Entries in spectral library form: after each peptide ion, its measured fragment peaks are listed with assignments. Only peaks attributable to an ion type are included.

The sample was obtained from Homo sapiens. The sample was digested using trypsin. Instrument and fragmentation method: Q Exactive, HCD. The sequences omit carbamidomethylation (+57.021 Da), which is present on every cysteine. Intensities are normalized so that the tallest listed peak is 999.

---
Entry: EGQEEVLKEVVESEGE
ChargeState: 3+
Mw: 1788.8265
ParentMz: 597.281
moz: [130.05, 148.06, 159.08, 169.06, 186.09, 187.07, 189.09, 199.07, 201.12, 205.08, 217.08, 229.12, 241.08, 242.19, 258.11, 259.09, 274.10, 297.12, 298.10, 315.13, 334.12, 403.15, 421.16, 426.16, 444.17, 456.28, 470.30, 521.76, 550.20, 555.20, 571.29, 573.21, 620.82, 654.26, 685.35, 719.86, 720.36, 728.86, 767.35, 785.37, 1024.49, 1042.50, 1123.56, 1141.57]
RelativeIntensity: [629, 930, 140, 175, 139, 423, 94, 139, 93, 999, 145, 124, 125, 63, 51, 79, 94, 248, 70, 79, 52, 66, 89, 98, 51, 57, 59, 78, 49, 123, 106, 49, 76, 105, 124, 89, 108, 64, 65, 140, 123, 116, 64, 131]
ion: ["y1-H2O", "y1", "a2", "b2-H2O", "int GQ", "b2", "int ES-CO", "int ES-H2O", "int EV-CO", "y2", "int ES", "int EV", "int EE-H2O", "int LK", "int QE", "int EE", "int SEG", "b3-H2O", "b3-NH3", "b3", "y3", "y4-H2O", "y4", "b4-H2O", "b4", "int KEVV", "int EVLK", "b9 2+", "y5", "b5-H2O", "b10 2+", "b5", "b11 2+", "b6-H2O", "b12 2+", "b13-H2O 2+", "b13-H2O 2+ 13C", "b13 2+", "b7-H2O", "b7", "b9-H2O", "b9", "b10-H2O", "b10"]
Match probability: 0.99

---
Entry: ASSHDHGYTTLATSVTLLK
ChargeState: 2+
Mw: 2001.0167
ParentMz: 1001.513
moz: [110.07, 129.10, 130.09, 136.08, 147.11, 187.14, 201.12, 215.14, 225.10, 253.09, 260.20, 270.14, 288.16, 340.12, 355.17, 373.28, 383.17, 469.69, 474.33, 498.19, 520.21, 529.22, 576.76, 585.76, 607.26, 621.28, 635.25, 662.80, 671.81, 692.27, 706.31, 755.85, 806.37, 815.38, 815.88, 855.34, 928.46, 992.51, 1039.42, 1057.43, 1152.50, 1170.52, 1241.55, 1367.77, 1411.62, 1504.84, 1505.85]
RelativeIntensity: [999, 756, 457, 149, 928, 353, 177, 360, 192, 452, 626, 260, 161, 185, 232, 242, 203, 157, 388, 915, 551, 261, 229, 265, 314, 354, 511, 317, 330, 401, 496, 221, 597, 212, 241, 440, 145, 399, 347, 183, 230, 391, 314, 326, 174, 210, 224]
ion: ["imm. H", "y1-H2O", "y1-NH3", "imm. Y", "y1", "int TL-CO", "int VT", "int TL", "int SH", "int HD", "y2", "int TSV-H2O", "int TSV", "int SHD", "a4", "y3", "b4", "b9-H2O 2+", "y4", "b5", "b10-H2O 2+", "b10 2+", "b11-H2O 2+", "b11 2+", "a6", "b12 2+", "b6", "b13-H2O 2+", "b13 2+", "b7", "b14-H2O 2+", "b15-H2O 2+", "b16-H2O 2+", "b16 2+", "b16 2+ 13C", "b8", "b18 2+", "parent-H2O 2+", "b10-H2O", "b10", "b11-H2O", "b11", "b12", "y13", "b14-H2O", "y14", "y14 13C"]
Match probability: 0.99

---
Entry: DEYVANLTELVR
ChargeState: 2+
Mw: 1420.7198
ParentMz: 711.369
moz: [136.08, 158.09, 175.12, 217.08, 245.08, 408.14, 507.20, 617.36, 844.49, 915.52, 1014.59]
RelativeIntensity: [999, 84, 498, 222, 438, 283, 102, 189, 250, 574, 213]
ion: ["imm. Y", "y1-NH3", "y1", "a2", "b2", "b3", "b4", "y5", "y7", "y8", "y9"]
Match probability: 0.99